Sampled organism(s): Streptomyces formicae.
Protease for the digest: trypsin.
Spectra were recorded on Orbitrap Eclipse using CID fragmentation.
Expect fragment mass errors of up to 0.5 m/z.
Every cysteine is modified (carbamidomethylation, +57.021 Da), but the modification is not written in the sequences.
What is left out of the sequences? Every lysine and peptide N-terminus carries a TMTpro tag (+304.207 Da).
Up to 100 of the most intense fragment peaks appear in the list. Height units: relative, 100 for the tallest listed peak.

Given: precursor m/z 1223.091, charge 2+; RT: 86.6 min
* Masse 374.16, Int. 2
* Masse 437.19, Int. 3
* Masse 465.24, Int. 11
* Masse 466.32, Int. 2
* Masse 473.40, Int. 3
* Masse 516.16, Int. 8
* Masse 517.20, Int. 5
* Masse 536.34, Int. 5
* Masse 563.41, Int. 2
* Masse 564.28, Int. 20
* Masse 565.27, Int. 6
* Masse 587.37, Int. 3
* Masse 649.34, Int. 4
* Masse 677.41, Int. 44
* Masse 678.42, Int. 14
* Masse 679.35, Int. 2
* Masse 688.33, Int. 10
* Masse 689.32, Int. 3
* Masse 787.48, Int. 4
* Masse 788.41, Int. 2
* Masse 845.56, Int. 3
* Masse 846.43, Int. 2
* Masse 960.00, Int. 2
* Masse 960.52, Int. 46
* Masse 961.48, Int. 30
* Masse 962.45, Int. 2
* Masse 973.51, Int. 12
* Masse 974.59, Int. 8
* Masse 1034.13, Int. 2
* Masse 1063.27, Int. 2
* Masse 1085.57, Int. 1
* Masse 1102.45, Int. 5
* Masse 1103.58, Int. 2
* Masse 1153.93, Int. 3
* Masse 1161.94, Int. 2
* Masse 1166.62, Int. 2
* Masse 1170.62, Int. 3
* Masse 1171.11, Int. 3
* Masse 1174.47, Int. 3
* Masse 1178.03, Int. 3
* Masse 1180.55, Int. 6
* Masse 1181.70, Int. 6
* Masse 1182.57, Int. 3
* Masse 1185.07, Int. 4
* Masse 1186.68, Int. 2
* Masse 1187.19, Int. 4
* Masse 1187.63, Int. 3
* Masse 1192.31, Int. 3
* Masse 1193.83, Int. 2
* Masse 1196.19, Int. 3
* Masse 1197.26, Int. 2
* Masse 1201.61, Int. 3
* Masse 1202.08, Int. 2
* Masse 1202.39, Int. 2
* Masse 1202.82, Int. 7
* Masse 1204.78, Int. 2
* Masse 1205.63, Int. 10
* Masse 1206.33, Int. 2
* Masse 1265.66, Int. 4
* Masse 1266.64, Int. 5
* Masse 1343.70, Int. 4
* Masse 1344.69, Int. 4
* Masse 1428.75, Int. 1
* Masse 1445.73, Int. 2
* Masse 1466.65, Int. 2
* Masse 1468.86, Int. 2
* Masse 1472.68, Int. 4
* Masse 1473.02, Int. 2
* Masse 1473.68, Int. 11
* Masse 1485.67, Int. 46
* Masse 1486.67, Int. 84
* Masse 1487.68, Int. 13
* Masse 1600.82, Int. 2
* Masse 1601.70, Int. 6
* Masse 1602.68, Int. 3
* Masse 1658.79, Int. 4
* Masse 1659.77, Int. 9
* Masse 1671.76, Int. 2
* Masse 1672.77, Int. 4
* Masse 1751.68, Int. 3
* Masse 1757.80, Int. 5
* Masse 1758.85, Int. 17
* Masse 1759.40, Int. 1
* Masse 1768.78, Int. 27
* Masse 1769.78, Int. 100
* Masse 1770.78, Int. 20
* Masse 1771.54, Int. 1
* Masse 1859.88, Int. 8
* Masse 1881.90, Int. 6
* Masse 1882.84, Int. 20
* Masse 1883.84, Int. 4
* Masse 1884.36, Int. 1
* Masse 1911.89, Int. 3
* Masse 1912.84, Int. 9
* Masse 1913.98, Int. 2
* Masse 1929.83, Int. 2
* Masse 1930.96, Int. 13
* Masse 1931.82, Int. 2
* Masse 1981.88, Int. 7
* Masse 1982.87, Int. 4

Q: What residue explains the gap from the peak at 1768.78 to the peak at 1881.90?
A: The step is 113.12; leucine or isoleucine (L/I) has residue mass 113.08 and matches it.

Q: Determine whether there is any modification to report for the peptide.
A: No.

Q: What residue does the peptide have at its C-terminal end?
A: R, arginine.

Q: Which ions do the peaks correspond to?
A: 516.16 = y4 | 587.37 = y5 | 688.33 = y6 | 787.48 = y7 | 973.51 = y8 | 1102.45 = y9 | 1265.66 = y10 | 1485.67 = y12 | 1671.76 = y14 | 1768.78 = y15 | 1881.90 = y16 | 465.24 = b1 | 564.28 = b2 | 677.41 = b3 | 845.56 = b5 | 960.52 = b6 | 1180.55 = b8 | 1343.70 = b9 | 1472.68 = b10 | 1658.79 = b11 | 1757.80 = b12 | 1929.83 = b14 | 1751.68 = y15-NH3 | 1911.89 = b14-H2O | 437.19 = a1 | 536.34 = a2 | 649.34 = a3 | 466.32 = b1+i | 565.27 = b2+i | 678.42 = b3+i | 689.32 = y6+i | 788.41 = y7+i | 846.43 = b5+i | 961.48 = b6+i | 974.59 = y8+i | 1103.58 = y9+i | 1344.69 = b9+i

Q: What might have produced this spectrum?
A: CVLPADGYYEWVTAPDER
Estimated probability: 0.99

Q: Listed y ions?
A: y4, y5, y6, y7, y8, y9, y10, y12, y14, y15 and y16.